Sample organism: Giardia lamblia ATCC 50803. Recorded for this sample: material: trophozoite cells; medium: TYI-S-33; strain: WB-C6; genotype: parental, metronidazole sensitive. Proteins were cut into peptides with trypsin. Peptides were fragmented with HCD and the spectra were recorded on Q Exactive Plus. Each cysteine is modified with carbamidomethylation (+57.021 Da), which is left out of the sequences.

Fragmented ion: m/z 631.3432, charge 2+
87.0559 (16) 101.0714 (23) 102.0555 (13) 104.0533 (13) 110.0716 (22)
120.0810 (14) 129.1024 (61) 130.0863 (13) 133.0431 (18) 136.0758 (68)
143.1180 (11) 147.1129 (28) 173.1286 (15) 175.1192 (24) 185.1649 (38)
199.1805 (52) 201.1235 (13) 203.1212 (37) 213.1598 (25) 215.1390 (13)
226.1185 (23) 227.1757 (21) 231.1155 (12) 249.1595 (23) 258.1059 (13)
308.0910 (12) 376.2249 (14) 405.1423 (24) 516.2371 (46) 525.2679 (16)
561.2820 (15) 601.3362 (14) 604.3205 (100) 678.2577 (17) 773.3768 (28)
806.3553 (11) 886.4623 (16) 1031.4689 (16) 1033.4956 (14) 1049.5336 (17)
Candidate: LVYLGDGPDKGK
Match probability: 0.90
Elemental formula: C57H92N14O18
Matched intensity: 35%
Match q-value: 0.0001
Protein: Ribosomal protein L14 (GL50803_0014091, A8B4F8)
Organism: Giardia intestinalis
Identified fragments: {"y1-H2O": 129.1024, "y1-NH3": 130.0863, "imm(Y)": 136.0758, "y1": 147.1129, "a2": 185.1649, "b2": 213.1598, "b3": 376.2249, "y10²⁺": 525.2679, "y6": 601.3362, "y8": 773.3768, "y9": 886.4623, "y10": 1049.5336}